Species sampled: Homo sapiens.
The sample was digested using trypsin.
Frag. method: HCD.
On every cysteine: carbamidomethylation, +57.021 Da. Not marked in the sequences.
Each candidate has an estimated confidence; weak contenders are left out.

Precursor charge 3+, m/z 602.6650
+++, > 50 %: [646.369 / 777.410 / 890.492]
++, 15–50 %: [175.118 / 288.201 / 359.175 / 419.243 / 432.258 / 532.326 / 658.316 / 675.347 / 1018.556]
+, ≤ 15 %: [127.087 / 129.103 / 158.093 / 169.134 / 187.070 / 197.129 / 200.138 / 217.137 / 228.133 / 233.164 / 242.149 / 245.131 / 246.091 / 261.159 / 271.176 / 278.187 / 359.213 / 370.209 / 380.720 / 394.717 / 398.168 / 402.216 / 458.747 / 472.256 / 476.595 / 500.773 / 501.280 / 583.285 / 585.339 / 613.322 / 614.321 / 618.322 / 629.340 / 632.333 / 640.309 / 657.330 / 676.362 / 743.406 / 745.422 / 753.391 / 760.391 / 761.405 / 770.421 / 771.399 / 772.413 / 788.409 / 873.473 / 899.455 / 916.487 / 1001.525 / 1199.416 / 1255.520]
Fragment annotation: 175.118 y1 +R, 288.201 y2 +L, 419.243 y3 +M, 532.326 y4 +L, 646.369 y5 +N, 777.410 y6 +M, 890.492 y7 +L, 1018.556 y8 +Q, 432.258 b3 +[+43.0058]-FLK, 618.322 b5 +GE, 675.347 b6 +G, 394.717 b7²⁺ +L, 916.487 b8 +Q, 458.747 b8²⁺, 158.093 y1-NH3, 271.176 y2-NH3, 402.216 y3-NH3, 629.340 y5-NH3, 873.473 y7-NH3, 1001.525 y8-NH3, 472.256 b4-NH3, 657.330 b6-H2O, 658.316 b6-NH3, 770.421 b7-H2O, 771.399 b7-NH3, 899.455 b8-NH3, 187.070 internal GE, 200.138 internal NL-CO, 217.137 internal LM-CO, 228.133 internal NL, 242.149 internal LQ, 245.131 internal LM, 246.091 internal MN, 359.175 internal LMN
First choice: [+43.0058]-FLKGEGLQLMNLMLR, near certain
Mods: carbamylation on the N-terminus
Theoretical neutral mass: 1804.9692 Da
Mass error: +2.2 ppm
Matched intensity: 78%
Bonds covered: 11 of 14
From protein: Beta-catenin-like protein 1 (CTNNBL1, Q8WYA6)
Residues: 330-344
Observed mass: 1804.973 Da
Stretches of unproven order: F1-K3, G4-E5